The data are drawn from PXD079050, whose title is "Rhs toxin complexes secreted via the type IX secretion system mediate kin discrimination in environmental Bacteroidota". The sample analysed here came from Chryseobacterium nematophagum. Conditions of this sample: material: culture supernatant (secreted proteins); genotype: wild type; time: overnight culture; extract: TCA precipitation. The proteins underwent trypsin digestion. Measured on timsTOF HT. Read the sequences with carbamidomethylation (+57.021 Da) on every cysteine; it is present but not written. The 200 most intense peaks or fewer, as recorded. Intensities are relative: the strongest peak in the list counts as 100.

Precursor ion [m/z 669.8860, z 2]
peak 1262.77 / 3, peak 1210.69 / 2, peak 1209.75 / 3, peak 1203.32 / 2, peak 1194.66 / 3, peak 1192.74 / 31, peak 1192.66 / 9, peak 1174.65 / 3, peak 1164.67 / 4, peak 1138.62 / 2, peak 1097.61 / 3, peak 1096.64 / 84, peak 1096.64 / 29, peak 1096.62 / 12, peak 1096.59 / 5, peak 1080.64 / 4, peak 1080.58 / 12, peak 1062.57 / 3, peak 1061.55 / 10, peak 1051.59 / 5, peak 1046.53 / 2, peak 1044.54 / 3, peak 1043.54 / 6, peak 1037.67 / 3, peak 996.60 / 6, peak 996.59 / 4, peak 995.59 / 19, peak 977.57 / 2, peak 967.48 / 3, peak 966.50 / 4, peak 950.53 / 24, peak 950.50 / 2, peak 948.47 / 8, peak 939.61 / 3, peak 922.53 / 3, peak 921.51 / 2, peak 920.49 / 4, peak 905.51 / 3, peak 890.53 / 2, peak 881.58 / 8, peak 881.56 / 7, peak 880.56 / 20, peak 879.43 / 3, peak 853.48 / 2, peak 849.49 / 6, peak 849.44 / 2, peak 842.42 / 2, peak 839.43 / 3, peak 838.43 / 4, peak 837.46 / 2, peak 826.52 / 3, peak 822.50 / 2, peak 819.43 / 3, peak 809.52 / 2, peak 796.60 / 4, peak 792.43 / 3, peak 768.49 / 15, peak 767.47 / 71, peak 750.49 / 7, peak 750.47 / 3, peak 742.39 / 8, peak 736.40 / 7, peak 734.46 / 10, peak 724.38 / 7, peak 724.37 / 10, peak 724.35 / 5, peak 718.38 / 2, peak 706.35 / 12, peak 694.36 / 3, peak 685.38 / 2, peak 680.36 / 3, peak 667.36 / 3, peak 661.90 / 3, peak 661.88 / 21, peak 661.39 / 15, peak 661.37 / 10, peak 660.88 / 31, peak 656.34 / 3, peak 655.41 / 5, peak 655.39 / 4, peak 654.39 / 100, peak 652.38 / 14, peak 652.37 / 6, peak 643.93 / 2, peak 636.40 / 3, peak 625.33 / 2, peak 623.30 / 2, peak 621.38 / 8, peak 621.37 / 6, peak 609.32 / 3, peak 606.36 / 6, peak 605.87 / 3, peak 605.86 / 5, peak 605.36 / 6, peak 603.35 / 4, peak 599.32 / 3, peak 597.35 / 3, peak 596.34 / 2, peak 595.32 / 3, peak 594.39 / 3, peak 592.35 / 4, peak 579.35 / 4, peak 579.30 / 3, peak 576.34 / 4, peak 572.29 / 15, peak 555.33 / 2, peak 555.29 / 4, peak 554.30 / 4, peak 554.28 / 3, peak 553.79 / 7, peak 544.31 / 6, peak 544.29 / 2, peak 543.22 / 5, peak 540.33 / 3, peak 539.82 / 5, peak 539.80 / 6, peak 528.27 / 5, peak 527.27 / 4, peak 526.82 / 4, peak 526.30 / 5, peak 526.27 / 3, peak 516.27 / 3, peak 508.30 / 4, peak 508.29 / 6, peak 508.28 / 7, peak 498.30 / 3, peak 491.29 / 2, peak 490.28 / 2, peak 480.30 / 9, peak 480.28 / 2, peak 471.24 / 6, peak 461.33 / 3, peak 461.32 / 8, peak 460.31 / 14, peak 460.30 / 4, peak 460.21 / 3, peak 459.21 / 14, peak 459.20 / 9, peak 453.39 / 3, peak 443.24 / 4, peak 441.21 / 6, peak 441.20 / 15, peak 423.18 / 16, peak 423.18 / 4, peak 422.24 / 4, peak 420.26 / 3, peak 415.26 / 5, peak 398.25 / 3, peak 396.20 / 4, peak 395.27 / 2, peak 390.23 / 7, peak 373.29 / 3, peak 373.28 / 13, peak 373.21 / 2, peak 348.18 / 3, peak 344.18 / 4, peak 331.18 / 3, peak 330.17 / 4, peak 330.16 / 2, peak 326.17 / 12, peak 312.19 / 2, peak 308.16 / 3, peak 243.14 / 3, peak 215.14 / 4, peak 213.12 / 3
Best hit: EITDLLGHSLIK
P(correct): 0.99
PTMs: none
Formula: C60H103N15O19
Error: +1.5 ppm
Intensity explained: 41%
Neutral mass: 1337.757 Da
Termini: one end was not made by the enzyme
Residues the ladder does not order: none
Labelled peaks: 654.39 -> y6+; 767.47 -> y7+; 660.88 -> precursor-H2O++; 1096.64 -> y10+; 880.56 -> y8+; 995.59 -> y9+; 441.20 -> b4-H2O+; 661.39 -> precursor-H2O++ 13C; 572.29 -> b5+; 460.31 -> y4+; 459.21 -> b4+; 373.28 -> y3+; 326.17 -> b3-H2O+; 661.37 -> precursor-NH3++; 1061.55 -> b10-H2O+; 1192.66 -> b11+; 948.47 -> b9-H2O+; 742.39 -> b7+; 724.38 -> b7-H2O+; 881.56 -> y8+ 13C; 606.36 -> y11++ 13C2; 605.36 -> y11++; 996.60 -> y9+ 13C; 539.82 -> y10-H2O++; 605.86 -> y11++ 13C; 966.50 -> b9+; 1164.67 -> a11+; 579.35 -> y5-H2O+; 344.18 -> b3+; 215.14 -> a2+; 554.28 -> b5-H2O+; 243.14 -> b2+; 667.36 -> b6-H2O+; 498.30 -> y9++; 1174.65 -> b11-H2O+; 685.38 -> b6+; 977.57 -> y9-H2O+